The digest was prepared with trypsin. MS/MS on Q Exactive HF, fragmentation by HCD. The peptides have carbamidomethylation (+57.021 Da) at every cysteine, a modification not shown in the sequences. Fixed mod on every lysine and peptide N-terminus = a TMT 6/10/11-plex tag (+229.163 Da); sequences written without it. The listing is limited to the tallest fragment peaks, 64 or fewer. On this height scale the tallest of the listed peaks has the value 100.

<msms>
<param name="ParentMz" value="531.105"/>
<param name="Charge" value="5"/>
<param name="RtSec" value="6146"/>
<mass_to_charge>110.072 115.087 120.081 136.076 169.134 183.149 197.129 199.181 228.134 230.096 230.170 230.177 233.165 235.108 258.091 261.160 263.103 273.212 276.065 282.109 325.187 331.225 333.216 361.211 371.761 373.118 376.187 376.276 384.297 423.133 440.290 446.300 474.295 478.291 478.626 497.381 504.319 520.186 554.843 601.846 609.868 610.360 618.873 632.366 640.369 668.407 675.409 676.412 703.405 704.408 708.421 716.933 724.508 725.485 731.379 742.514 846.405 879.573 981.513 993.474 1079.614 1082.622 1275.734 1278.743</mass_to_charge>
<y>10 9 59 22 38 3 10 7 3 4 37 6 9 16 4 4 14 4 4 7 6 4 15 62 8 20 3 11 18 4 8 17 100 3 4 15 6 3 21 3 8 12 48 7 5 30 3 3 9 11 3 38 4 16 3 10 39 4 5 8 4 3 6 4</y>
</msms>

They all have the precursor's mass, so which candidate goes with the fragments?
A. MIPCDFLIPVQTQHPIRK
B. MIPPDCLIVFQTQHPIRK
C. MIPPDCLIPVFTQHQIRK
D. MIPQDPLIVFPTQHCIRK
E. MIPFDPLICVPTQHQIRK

A, peptide MIPCDFLIPVQTQHPIRK.

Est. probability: 99%
Identified fragments:
376.276,y1
742.514,y4
371.761,y4^2+
879.573,y5
440.290,y5^2+
504.319,y6^2+
554.843,y7^2+
618.873,y8^2+
668.407,y9^2+
716.933,y10^2+
478.291,y10^3+
361.211,b1
474.295,b2
731.379,b4
846.405,b5
993.474,b6
724.508,y4-H2O
725.485,y4-NH3
609.868,y8-H2O^2+
610.360,y8-NH3^2+
708.421,y10-NH3^2+
333.216,a1
446.300,a2
169.134,internal-PV-CO
197.129,internal-PV
228.134,internal-VQ
230.096,internal-PC-CO
233.165,internal-FL-CO
235.108,internal-DF-CO
258.091,internal-PC
261.160,internal-FL
263.103,internal-DF
276.065,internal-CD
325.187,internal-PVQ
373.118,internal-PCD
376.187,internal-DFL
423.133,internal-CDF
520.186,internal-PCDF
110.072,immonium H
120.081,immonium F
230.170,cleaved tag
478.626,y10^3+ isotope